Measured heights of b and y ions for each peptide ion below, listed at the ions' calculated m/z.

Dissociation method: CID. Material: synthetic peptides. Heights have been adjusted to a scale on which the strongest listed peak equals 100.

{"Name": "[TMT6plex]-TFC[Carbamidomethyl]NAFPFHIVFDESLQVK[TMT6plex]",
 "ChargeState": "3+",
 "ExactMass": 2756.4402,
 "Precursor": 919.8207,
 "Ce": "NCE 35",
 "mz": [302.205, 331.218, 358.747, 376.276, 402.263, 475.344, 478.286, 524.298, 597.832, 603.403, 638.317, 647.366, 676.326, 703.908, 716.487, 732.868, 752.360, 772.438, 782.403, 803.519, 823.397, 845.972, 855.937, 894.498, 932.561, 968.033, 970.465, 977.972, 1003.551, 1021.488, 1047.588, 1060.573, 1067.518, 1078.030, 1140.588, 1142.059, 1191.593, 1194.657, 1214.122, 1214.587, 1293.725, 1351.646, 1406.809, 1464.730, 1543.868, 1563.798],
 "intensity": [1, 2, 2, 47, 1, 19, 1, 2, 2, 25, 4, 5, 100, 2, 21, 59, 7, 16, 74, 29, 20, 9, 55, 19, 20, 6, 61, 40, 5, 22, 25, 4, 21, 11, 4, 53, 48, 45, 4, 27, 46, 5, 15, 8, 1, 1],
 "label": ["y3 2+", "b1", "y4 2+", "y1", "y5 2+", "y2", "b2", "y7 2+", "y8 2+", "y3", "b3", "y9 2+", "b9 2+", "y10 2+", "y4", "b10 2+", "b4", "y11 2+", "b11 2+", "y5", "b5", "y12 2+", "b12 2+", "y13 2+", "y6", "y14 2+", "b6", "b14 2+", "y15 2+", "b15 2+", "y7", "y16 2+", "b7", "b16 2+", "y17 2+", "b17 2+", "b18 2+", "y8", "y18 2+", "b8", "y9", "b9", "y10", "b10", "y11", "b11"]}

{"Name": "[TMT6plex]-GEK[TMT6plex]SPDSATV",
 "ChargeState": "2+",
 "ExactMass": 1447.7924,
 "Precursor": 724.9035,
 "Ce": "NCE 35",
 "mz": [416.234, 536.806, 580.322, 589.283, 615.840, 666.364, 676.315, 773.492, 860.524, 1033.573],
 "intensity": [4, 100, 11, 2, 23, 27, 7, 2, 3, 3],
 "label": ["b2", "b6 2+", "b7 2+", "y6", "b8 2+", "b9 2+", "y7", "b3", "b4", "y8"]}

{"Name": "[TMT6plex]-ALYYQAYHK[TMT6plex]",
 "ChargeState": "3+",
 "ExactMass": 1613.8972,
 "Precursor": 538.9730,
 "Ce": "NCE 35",
 "mz": [188.642, 257.171, 301.207, 338.703, 374.221, 376.276, 414.291, 438.250, 513.335, 519.782, 577.355, 601.314, 620.322, 657.856, 676.398, 740.418, 747.435, 868.477, 875.494, 939.514, 1102.577],
 "intensity": [2, 40, 8, 24, 13, 70, 10, 4, 100, 15, 58, 5, 20, 5, 37, 23, 18, 16, 1, 33, 18],
 "label": ["y1 2+", "y2 2+", "b1", "y3 2+", "y4 2+", "y1", "b2", "y5 2+", "y2", "y6 2+", "b3", "y7 2+", "b8 2+", "y8 2+", "y3", "b4", "y4", "b5", "y5", "b6", "b7"]}

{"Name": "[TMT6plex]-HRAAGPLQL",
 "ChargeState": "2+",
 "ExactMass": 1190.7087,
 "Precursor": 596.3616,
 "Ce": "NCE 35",
 "mz": [260.160, 333.206, 361.717, 367.229, 410.243, 466.785, 470.297, 523.330, 527.319, 530.814, 665.404, 669.393, 722.426, 825.494, 932.563],
 "intensity": [3, 1, 3, 5, 11, 26, 4, 9, 5, 100, 10, 2, 7, 10, 16],
 "label": ["y2", "b4 2+", "b5 2+", "b1", "b6 2+", "b7 2+", "y4", "b2", "y5", "b8 2+", "b4", "y7", "b5", "y8", "b7"]}

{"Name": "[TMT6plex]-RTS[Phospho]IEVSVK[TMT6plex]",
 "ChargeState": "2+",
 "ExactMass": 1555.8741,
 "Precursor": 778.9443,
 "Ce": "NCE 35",
 "mz": [331.226, 376.276, 384.204, 386.271, 475.344, 487.319, 535.788, 541.776, 562.376, 586.312, 591.310, 654.317, 661.445, 767.401, 790.487, 896.444, 903.571, 995.512, 1070.570, 1082.544, 1171.617, 1181.613],
 "intensity": [4, 100, 4, 36, 37, 11, 2, 1, 86, 2, 14, 9, 96, 12, 73, 61, 86, 56, 17, 13, 15, 30],
 "label": ["y4 2+", "y1", "b4 2+", "b1", "y2", "b2", "y7 2+", "b7 2+", "y3", "y8 2+", "b8 2+", "b3", "y4", "b4", "y5", "b5", "y6", "b6", "y7", "b7", "y8", "b8"]}

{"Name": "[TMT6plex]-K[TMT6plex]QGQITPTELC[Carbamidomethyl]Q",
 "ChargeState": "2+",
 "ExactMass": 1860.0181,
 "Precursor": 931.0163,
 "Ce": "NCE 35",
 "mz": [307.107, 420.191, 557.853, 587.428, 650.281, 656.903, 715.487, 721.424, 747.334, 772.508, 777.966, 848.382, 857.982, 900.567, 961.466, 1013.651, 1114.698, 1274.604, 1312.799, 1441.842, 1554.926],
 "intensity": [2, 1, 10, 7, 1, 5, 4, 34, 21, 3, 25, 14, 100, 19, 2, 20, 49, 1, 4, 6, 7],
 "label": ["y2", "y3", "b6 2+", "b1", "y5", "b8 2+", "b2", "b9 2+", "y6", "b3", "b10 2+", "y7", "b11 2+", "b4", "y8", "b5", "b6", "y11", "b8", "b9", "b10"]}

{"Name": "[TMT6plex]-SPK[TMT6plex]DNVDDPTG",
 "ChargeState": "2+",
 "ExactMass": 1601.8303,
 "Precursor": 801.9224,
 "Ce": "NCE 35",
 "mz": [317.202, 500.795, 550.329, 607.843, 665.356, 713.883, 717.305, 764.406, 886.540, 1329.705],
 "intensity": [1, 1, 2, 28, 100, 1, 2, 2, 4, 1],
 "label": ["b1", "b5 2+", "b6 2+", "b7 2+", "b8 2+", "b9 2+", "y7", "b10 2+", "b4", "b8"]}

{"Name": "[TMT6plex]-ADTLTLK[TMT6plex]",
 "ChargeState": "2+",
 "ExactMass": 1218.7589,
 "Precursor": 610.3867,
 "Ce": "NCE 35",
 "mz": [301.207, 376.276, 402.773, 416.234, 489.360, 517.282, 590.407, 630.366, 703.492, 731.414, 804.539, 844.498, 919.566],
 "intensity": [19, 35, 7, 72, 19, 15, 30, 13, 15, 14, 100, 14, 36],
 "label": ["b1", "y1", "y5 2+", "b2", "y2", "b3", "y3", "b4", "y4", "b5", "y5", "b6", "y6"]}

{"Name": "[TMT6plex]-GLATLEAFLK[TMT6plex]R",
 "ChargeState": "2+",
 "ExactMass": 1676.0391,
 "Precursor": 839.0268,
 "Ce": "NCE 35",
 "mz": [287.192, 400.276, 432.287, 471.313, 496.808, 532.377, 572.361, 603.874, 639.393, 645.461, 685.445, 695.935, 751.971, 792.529, 814.487, 863.566, 885.524, 992.609, 1032.593, 1105.693, 1145.677, 1206.741, 1277.778, 1390.862, 1502.935],
 "intensity": [15, 31, 8, 31, 4, 12, 31, 8, 12, 12, 31, 19, 100, 27, 69, 65, 19, 38, 19, 23, 12, 31, 31, 8, 31],
 "label": ["b1", "b2", "y5 2+", "b3", "y6 2+", "y2", "b4", "y8 2+", "y9 2+", "y3", "b5", "y10 2+", "b10 2+", "y4", "b6", "y5", "b7", "y6", "b8", "y7", "b9", "y8", "y9", "y10", "b10"]}

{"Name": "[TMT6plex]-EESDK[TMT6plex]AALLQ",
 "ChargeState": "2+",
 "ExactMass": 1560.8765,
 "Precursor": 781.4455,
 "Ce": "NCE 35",
 "mz": [359.213, 488.255, 524.290, 559.808, 575.287, 595.327, 651.869, 690.314, 708.411, 872.577, 1047.572, 1074.636, 1118.609, 1189.646, 1203.678, 1302.731, 1415.815],
 "intensity": [3, 4, 3, 8, 1, 42, 86, 26, 100, 16, 1, 3, 1, 2, 2, 3, 2],
 "label": ["b1", "b2", "b5 2+", "b6 2+", "b3", "b7 2+", "b8 2+", "b4", "b9 2+", "y6", "b5", "y8", "b6", "b7", "y9", "b8", "b9"]}

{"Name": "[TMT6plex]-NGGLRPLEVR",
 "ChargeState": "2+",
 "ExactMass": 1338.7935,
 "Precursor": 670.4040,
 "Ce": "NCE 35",
 "mz": [274.187, 344.213, 364.224, 458.256, 498.801, 516.314, 533.814, 571.340, 583.348, 613.367, 727.441, 769.468, 937.578, 996.595, 1066.621, 1165.689],
 "intensity": [62, 3, 2, 2, 3, 1, 10, 4, 10, 16, 12, 2, 5, 2, 100, 12],
 "label": ["y2", "b1", "b5 2+", "b3", "y9 2+", "y4", "b8 2+", "b4", "b9 2+", "y5", "b5", "y6", "b7", "y9", "b8", "b9"]}

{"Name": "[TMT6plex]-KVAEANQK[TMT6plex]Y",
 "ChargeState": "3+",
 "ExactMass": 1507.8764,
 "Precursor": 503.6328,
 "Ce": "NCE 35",
 "mz": [182.081, 329.210, 334.202, 364.729, 391.224, 421.750, 426.742, 457.334, 485.780, 491.264, 528.371, 539.339, 657.413, 664.409, 667.398, 728.450, 781.441],
 "intensity": [5, 10, 5, 22, 15, 29, 12, 7, 100, 5, 7, 39, 17, 5, 12, 10, 7],
 "label": ["y1", "b4 2+", "y3 2+", "b5 2+", "y4 2+", "b6 2+", "y5 2+", "b2", "b7 2+", "y6 2+", "b3", "y2", "b4", "b8 2+", "y3", "b5", "y4"]}

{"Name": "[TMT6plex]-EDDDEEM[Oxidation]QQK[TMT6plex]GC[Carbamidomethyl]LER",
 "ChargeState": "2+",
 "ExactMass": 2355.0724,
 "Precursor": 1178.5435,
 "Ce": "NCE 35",
 "mz": [589.267, 704.294, 826.900, 833.336, 884.414, 941.927, 962.379, 991.556, 999.441, 1091.488, 1394.708, 1523.751, 1652.793, 1767.820, 1882.847],
 "intensity": [67, 83, 17, 17, 33, 100, 50, 33, 50, 33, 17, 17, 67, 33, 17],
 "label": ["b3", "b4", "y11 2+", "b5", "y12 2+", "y13 2+", "b6", "y6", "y14 2+", "b14 2+", "y9", "y10", "y11", "y12", "y13"]}